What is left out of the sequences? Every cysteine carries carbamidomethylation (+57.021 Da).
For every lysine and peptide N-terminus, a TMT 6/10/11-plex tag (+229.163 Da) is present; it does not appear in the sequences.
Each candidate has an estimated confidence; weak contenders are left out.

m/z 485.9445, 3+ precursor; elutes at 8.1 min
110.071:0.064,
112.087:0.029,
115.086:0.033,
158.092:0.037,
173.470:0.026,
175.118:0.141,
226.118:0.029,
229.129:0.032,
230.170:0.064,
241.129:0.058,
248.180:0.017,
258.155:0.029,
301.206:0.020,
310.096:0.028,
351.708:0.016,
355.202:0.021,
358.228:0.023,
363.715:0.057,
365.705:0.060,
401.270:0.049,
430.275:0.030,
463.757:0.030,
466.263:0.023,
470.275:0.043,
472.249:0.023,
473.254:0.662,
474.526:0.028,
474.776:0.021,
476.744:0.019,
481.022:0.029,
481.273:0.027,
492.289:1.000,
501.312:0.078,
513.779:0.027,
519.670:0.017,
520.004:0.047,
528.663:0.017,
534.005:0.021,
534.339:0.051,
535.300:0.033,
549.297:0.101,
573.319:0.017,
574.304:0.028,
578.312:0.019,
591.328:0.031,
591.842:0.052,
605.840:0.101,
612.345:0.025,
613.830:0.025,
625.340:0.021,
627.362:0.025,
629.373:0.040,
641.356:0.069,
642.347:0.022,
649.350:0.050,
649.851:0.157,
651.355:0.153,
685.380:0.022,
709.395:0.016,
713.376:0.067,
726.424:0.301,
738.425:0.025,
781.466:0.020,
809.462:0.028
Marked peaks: 175.118 (y(1) +R); 430.275 (y(4) +AIA); 501.312 (y(5) +A); 629.373 (y(6) +Q); 726.424 (y(7) +P); 363.715 (y(7)^2+); 492.289 (y(9)^2+ +TR); 578.312 (y(11)^2+ +GD); 301.206 (b(1) +A); 358.228 (b(2) +G); 473.254 (b(3) +D); 574.304 (b(4) +T); 365.705 (b(5)^2+ +R); 513.779 (b(8)^2+ +PQA); 549.297 (b(9)^2+ +A); 605.840 (b(10)^2+ +I); 641.356 (b(11)^2+ +A); 158.092 (y(1)-17); 229.129 (y(2)-17); 612.345 (y(6)-17); 709.395 (y(7)-17); 355.202 (y(7)-17^2+); 713.376 (b(5)-17); 226.118 (int PQ); 258.155 (int TR); 481.273 (int PQAAI); 112.087 (Imm-R-17); 230.170 (whole tag)
Possible sequences:
1. AGDTRPQAAIAR	99%
Modified residues: only the fixed ones; Molecular formula: C58[13C]4H107N20[15N]O19; Calculated monoisotopic mass: 1454.8157 Da; Error: -2.7 ppm; Backbone bonds with an ion: 11 of 11; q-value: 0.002; Organism: Chaetomium thermophilum

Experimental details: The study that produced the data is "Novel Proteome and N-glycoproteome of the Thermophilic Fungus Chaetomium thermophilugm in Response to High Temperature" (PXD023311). Sample organism: Thermochaetoides thermophila. The sample: strain: CGMCC 3.17990; material: mycelium; medium: CCM medium; time: 3 days growth; temperature: 30, 50 and 55 °C mixed in one TMT set; fraction: 7. The peptides come from proteins digested with trypsin. Which instrument and fragmentation? Q Exactive Plus and HCD.